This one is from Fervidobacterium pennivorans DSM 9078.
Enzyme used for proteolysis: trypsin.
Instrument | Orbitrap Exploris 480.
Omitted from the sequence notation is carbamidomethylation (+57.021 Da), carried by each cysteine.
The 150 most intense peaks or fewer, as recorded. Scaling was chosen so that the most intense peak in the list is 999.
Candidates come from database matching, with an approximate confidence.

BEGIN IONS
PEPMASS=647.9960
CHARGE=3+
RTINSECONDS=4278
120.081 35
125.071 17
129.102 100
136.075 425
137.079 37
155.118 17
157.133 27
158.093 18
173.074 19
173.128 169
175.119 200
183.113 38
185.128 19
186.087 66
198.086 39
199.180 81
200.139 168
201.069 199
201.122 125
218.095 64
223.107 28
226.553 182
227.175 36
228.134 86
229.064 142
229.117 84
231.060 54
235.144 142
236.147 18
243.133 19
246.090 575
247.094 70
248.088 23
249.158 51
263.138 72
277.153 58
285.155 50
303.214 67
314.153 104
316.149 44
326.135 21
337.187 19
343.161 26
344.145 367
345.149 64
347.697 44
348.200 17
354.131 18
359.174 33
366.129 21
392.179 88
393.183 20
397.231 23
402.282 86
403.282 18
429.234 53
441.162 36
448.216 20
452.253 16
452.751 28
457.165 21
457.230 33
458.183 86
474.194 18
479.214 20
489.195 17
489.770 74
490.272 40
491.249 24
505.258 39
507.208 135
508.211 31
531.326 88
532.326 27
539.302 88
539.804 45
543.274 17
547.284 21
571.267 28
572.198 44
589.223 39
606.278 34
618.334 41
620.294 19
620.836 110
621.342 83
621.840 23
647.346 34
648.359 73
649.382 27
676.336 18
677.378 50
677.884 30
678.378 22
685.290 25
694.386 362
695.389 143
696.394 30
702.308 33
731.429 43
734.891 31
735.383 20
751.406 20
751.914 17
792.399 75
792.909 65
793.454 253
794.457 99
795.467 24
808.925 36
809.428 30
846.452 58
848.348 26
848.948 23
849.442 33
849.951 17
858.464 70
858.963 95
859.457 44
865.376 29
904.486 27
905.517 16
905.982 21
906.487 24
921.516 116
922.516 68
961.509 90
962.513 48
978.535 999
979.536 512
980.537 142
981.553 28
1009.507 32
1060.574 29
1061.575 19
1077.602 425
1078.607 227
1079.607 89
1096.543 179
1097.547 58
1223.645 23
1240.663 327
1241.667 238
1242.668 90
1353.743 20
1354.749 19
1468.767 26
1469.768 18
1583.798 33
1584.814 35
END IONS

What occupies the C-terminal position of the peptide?
Arginine (R).

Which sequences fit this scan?
MNIDDIYVGQVYEVKR [0.99]

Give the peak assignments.
978.54 → y_8
246.09 → b_2
979.54 → y_8 isotope
136.08 → immonium Y
1077.60 → y_9
344.15 → int. IDD
694.39 → y_5
1240.66 → y_10
793.45 → y_6
1241.67 → y_10 isotope
1078.61 → y_9 isotope
175.12 → y_1
200.14 → int. NI-CO
695.39 → y_5 isotope
235.14 → int. YV-CO
229.06 → b_2-NH3
980.54 → y_8 2nd isotope
507.21 → int. DDIY
201.12 → int. ID-CO
921.52 → y_7
620.84 → y_10 2+
794.46 → y_6 isotope
1242.67 → y_10 2nd isotope
961.51 → y_8-NH3
1079.61 → y_9 2nd isotope
392.18 → int. DIY
531.33 → y_4
539.30 → y_9 2+
402.28 → y_3
228.13 → int. NI
458.18 → int. NIDD
229.12 → int. ID
621.34 → y_10 2+ isotope
792.40 → y_13 2+
489.77 → y_8 2+
263.14 → int. YV
247.09 → b_2 isotope
922.52 → y_7 isotope
303.21 → y_2
186.09 → int. GQ
218.10 → a_2
345.15 → int. IDD isotope
277.15 → int. IY
231.06 → int. DD
249.16 → int. IY-CO
677.38 → y_11 2+
285.16 → int. VGQ
962.51 → y_8-NH3 isotope
539.80 → y_9 2+ isotope
572.20 → b_5-NH3
347.70 → y_5 2+
490.27 → y_8 2+ isotope
589.22 → b_5
137.08 → immonium Y isotope
1584.81 → y_13 isotope
849.44 → y_14 2+ isotope
702.31 → b_6
1583.80 → y_13
359.17 → b_3
457.23 → int. IDDI
734.89 → y_12 2+
508.21 → int. DDIY isotope
696.39 → y_5 2nd isotope
677.88 → y_11 2+ isotope
1060.57 → y_9-NH3
865.38 → b_7
452.75 → y_7-NH3 2+
904.49 → y_7-NH3
532.33 → y_4 isotope
343.16 → int. NID
848.35 → b_7-NH3
1468.77 → y_12
685.29 → b_6-NH3
795.47 → y_6 2nd isotope
491.25 → int. DIYV
397.23 → y_6 2+
621.84 → y_10 2+ 2nd isotope
1223.65 → y_10-NH3
848.95 → y_14 2+
393.18 → int. DIY isotope
448.22 → int. YVGQ
1353.74 → y_11
1354.75 → y_11 isotope
1061.58 → y_9-NH3 isotope
403.28 → y_3 isotope
236.15 → int. YV-CO isotope
1469.77 → y_12 isotope
158.09 → y_1-NH3
348.20 → y_5 2+ isotope
849.95 → y_14 2+ 2nd isotope
452.25 → y_7-H2O 2+

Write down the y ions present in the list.
y1, y2, y3, y4, y5, y6, y7, y8, y9, y10, y11, y12, y13 and y14.